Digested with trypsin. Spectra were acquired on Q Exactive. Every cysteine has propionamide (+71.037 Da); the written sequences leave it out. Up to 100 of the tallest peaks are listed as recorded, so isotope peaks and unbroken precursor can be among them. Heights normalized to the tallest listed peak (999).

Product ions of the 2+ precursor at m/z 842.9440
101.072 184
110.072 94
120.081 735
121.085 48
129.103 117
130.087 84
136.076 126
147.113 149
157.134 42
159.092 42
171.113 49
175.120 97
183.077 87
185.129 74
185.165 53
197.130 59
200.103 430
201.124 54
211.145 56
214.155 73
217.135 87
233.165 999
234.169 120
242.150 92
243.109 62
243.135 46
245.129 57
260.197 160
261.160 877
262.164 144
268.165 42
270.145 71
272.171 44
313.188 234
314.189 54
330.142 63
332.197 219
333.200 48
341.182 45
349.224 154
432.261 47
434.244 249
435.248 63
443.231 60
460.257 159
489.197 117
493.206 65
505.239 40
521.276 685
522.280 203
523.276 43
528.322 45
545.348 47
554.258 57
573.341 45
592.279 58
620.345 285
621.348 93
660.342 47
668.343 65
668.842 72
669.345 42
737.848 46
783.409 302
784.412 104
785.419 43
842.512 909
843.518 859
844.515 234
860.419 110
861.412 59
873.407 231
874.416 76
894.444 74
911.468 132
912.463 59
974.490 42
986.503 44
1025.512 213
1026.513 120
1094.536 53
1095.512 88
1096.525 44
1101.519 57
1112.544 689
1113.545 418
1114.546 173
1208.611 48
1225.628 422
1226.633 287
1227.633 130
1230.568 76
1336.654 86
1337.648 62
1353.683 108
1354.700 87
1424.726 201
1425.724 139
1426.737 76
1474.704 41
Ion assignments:
233.165 a2
261.160 b2
120.081 immonium F
1112.544 y9
521.276 y4
200.103 internal AQ
1225.628 y10
1113.545 y9 isotope
783.409 y6
1226.633 y10 isotope
620.345 y5
434.244 y3
313.188 internal LAQ
332.197 b3
1025.512 y8
522.280 y4 isotope
1424.726 y12
101.072 immonium Q
1114.546 y9 2nd isotope
260.197 y2
460.257 b4
147.113 y1
262.164 b2 isotope
1425.724 y12 isotope
911.468 y7
1227.633 y10 2nd isotope
136.076 immonium Y
234.169 a2 isotope
129.103 y1-H2O
1353.683 y11
784.412 y6 isotope
621.348 y5 isotope
242.150 internal QL
1095.512 y9-NH3
1336.654 y11-NH3
130.087 y1-NH3
1426.737 y12 2nd isotope
894.444 y7-NH3
185.129 internal LA
214.155 internal QL-CO
668.842 y11-H2O++ isotope
493.206 internal SNQY
668.343 y11-H2O++
435.248 y3 isotope
330.142 internal SNQ
243.109 internal NQ
1337.648 y11-NH3 isotope
443.231 b4-NH3
201.124 internal LS
314.189 internal LAQ isotope
1094.536 y9-H2O
1208.611 y10-NH3
333.200 b3 isotope
121.085 immonium F isotope
432.261 a4
545.348 a5
573.341 b5
1096.525 y9-NH3 isotope
785.419 y6 2nd isotope
669.345 y11-H2O++ 2nd isotope
157.134 internal LA-CO
505.239 internal NQYV
Proposed peptide: FLAQLSNQYVSCLK (0.99)
Formula: C76H121N19O22S | Theoretical neutral mass: 1683.8654 Da | Intensity explained: 72% | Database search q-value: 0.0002 | Observed mass: 1683.873 Da | Order not shown by the fragments: F1-L2
Likely interfering peptide: LVPFEDLPDDQVGSR/2 at m/z 843.92, with y1 175.120, y8 873.407, b9 1026.513, y10 1101.519, y11 1230.568